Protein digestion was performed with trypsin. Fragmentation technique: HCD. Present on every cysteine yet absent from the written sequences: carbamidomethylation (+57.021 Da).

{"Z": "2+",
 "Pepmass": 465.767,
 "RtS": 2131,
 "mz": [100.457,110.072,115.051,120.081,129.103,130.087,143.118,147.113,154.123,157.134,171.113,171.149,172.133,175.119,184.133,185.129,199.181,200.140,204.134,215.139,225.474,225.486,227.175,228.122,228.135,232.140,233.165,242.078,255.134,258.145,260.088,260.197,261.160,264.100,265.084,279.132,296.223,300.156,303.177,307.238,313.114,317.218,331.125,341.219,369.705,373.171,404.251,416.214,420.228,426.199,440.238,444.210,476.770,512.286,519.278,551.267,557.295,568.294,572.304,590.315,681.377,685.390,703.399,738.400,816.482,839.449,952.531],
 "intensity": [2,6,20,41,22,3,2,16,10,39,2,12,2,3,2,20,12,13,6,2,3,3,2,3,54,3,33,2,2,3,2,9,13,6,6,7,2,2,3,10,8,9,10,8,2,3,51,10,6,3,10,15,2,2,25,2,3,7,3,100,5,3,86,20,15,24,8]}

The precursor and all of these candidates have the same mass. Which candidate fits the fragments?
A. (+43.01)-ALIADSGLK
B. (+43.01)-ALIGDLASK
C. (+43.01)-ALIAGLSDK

Answer A: (+43.01)-ALIADSGLK.

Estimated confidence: 0.85
Interpreted peaks: 115.051 b1, 129.103 y1-H2O, 130.087 y1-NH3, 143.118 int. GL-CO, 147.113 y1, 157.134 int. IA-CO, 171.113 int. GL, 185.129 int. IA, 199.181 int. LI-CO, 200.140 a2, 227.175 int. LI, 228.135 b2, 242.078 int. DSG-H2O, 258.145 int. SGL, 260.088 int. DSG, 260.197 y2, 300.156 int. IAD, 317.218 y3, 331.125 int. ADSG, 341.219 b3, 373.171 int. DSGL, 404.251 y4, 519.278 y5, 572.304 y6-H2O, 590.315 y6, 685.390 y7-H2O, 703.399 y7, 816.482 y8